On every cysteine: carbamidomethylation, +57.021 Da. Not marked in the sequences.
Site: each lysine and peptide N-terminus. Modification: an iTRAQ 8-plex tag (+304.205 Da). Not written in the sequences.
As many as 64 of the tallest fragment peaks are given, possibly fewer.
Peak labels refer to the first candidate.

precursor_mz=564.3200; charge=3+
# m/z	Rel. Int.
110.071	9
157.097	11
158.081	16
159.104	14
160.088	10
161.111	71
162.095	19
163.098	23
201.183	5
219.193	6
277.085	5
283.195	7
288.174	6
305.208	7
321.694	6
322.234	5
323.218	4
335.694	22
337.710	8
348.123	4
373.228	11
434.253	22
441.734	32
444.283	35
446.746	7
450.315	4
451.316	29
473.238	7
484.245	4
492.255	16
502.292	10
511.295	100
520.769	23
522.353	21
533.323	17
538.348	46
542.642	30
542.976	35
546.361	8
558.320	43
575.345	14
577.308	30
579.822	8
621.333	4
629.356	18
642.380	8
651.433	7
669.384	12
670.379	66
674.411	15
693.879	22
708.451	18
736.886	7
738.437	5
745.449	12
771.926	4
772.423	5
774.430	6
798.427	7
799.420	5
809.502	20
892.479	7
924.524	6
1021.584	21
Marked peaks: 110.07 immonium H; 335.69 b3++; 434.25 b1; 441.73 b5++; 451.32 y1; 492.26 b6++; 502.29 y7-H2O++; 511.30 y7++; 520.77 b7++; 533.32 b2; 538.35 y2; 558.32 precursor-H2O+++; 577.31 b8++; 579.82 y8++; 629.36 y9++; 642.38 a3; 651.43 y3; 670.38 b3; 708.45 y4; 809.50 y5; 924.52 y6; 1021.58 y7
Sequence: Q(+0.98)VHPDTGISK [almost certain]
PTMs: deamidation on Q1 | Chemical formula: C60[13C]14H123N19[15N]2O23 | Theoretical neutral mass: 1689.9511 Da | Mass error: -7.6 ppm | Bonds covered: 9 of 9 | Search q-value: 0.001

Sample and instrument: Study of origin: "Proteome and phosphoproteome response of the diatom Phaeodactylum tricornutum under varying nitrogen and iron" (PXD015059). Sample organism: Phaeodactylum tricornutum. Recorded for this sample: material: cells. The protease used was trypsin. Spectrometer: LTQ Orbitrap Velos.